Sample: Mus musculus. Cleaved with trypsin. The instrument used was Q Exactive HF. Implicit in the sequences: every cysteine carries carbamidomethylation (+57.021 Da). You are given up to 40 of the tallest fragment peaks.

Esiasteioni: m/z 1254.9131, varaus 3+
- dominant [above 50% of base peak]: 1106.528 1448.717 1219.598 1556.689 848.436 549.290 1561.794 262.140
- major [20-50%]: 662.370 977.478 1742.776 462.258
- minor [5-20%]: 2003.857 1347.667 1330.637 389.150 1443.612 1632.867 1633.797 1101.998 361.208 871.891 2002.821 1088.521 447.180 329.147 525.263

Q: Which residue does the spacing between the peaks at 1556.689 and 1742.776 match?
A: The observed gap, 186.087, agrees with the residue mass of tryptophan (W), 186.079.

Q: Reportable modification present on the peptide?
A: Negative.

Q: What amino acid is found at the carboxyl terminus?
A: Lysine, i.e. K.

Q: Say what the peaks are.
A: 262.140 is y2+, 361.208 is y3+, 462.258 is y4+, 549.290 is y5+, 662.370 is y6+, 848.436 is y8+, 977.478 is y9+, 1106.528 is y10+, 1219.598 is y11+, 1347.667 is y12+, 1448.717 is y13+, 1561.794 is y14+, 1443.612 is b12+, 1556.689 is b13+, 1742.776 is b14+, 871.891 is b14++, 1088.521 is y10-H2O+, 1330.637 is y12-NH3+, 329.147 is int. EQA, 389.150 is int. MEQ

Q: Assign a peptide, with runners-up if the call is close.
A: VAYTEADYYHTELWMEQALTQLEEGELSTVDK
How sure: firm, 99%

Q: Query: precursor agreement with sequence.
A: m/z (calc) = 1254.9171; error = -3.2 ppm.

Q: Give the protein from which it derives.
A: Prolyl 4-hydroxylase subunit alpha-1 (P4ha1, Q60715), residues 173 to 204.

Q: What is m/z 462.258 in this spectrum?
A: The peak at m/z 462.258 is the ion y4+, which here means the last 4 residues (TVDK), charge 1+.